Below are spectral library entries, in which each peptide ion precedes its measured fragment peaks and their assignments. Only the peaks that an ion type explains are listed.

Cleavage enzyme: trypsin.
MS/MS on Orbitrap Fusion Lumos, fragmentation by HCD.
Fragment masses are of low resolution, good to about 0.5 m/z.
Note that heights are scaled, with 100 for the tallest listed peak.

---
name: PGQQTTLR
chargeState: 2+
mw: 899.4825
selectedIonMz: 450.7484
masses: [155.12,175.16,255.15,283.17,288.29,364.94,389.24,411.19,490.33,491.31,601.38,618.42,619.40,729.43,730.45,746.53,747.46,803.53,804.48]
heights: [19,19,9,20,11,25,13,7,30,6,8,38,10,8,4,26,9,100,38]
label: ["b2","y1","a3","b3","y2","y6-H2O^2+","y3","b4","y4","y4 isotope","y5-NH3","y5","y5 isotope","y6-NH3","y6-NH3 isotope","y6","y6 isotope","y7","y7 isotope"]
Confidence in the match: 99%

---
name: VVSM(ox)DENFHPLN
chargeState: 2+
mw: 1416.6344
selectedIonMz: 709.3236
masses: [171.15,199.14,258.14,286.17,343.23,480.39,530.33,610.51,627.32,701.21,741.40,870.45,920.37,985.52,986.51,1219.56,1220.57]
heights: [100,43,18,12,40,20,12,38,16,33,21,18,13,43,22,66,42]
label: ["a2","b2","a3","b3","y3","y4","b5-H2O","y10^2+","y5","prec-NH3^2+","y6","y7","b8-H2O","y8","y8 isotope","y10","y10 isotope"]
Confidence in the match: 99%